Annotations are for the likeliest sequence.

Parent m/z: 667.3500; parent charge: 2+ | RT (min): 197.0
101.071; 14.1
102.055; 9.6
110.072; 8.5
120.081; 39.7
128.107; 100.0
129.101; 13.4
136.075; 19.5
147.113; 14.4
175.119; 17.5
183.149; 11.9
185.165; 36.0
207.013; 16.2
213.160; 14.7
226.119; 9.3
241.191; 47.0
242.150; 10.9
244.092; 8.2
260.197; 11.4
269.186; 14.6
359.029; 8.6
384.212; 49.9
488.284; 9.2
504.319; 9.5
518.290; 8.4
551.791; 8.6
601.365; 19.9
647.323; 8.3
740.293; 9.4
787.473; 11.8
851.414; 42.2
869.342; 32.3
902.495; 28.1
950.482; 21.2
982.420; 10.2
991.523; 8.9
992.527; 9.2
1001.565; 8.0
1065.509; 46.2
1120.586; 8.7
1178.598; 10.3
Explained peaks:
  147.113 y1
  260.197 y2
  647.323 y5
  851.414 y7
  950.482 y8
  1065.509 y9
  1178.598 y10
  269.186 b2
  384.212 b3
  129.101 y1-H2O
  128.107 a1
  241.191 a2
  102.055 imm(E)
  120.081 imm(F)
Rank 1: [Acetyl]-ILDVGFEEELK (prob. 0.99)
Mods: acetylation on the N-terminus
Mass error: +3.1 ppm
Intensity explained: 55%
Cleavages seen: 7 of 10
Organism: Homo sapiens
Order not fixed by the main ion series: G5-F6

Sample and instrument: The sample analysed here came from Homo sapiens. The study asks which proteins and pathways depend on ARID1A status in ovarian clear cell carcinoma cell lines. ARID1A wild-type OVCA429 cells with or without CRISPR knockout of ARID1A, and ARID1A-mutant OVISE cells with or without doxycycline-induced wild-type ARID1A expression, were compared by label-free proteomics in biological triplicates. Sample conditions: strain: OVISE; material: cultured cells; genotype: ARID1A mutant with tet-inducible wild-type ARID1A; treatment: vehicle (DMSO); time: 96 h; medium: RPMI 1640 with 10% fetal calf serum. Proteolytic enzyme: trypsin. The fragments were produced by HCD.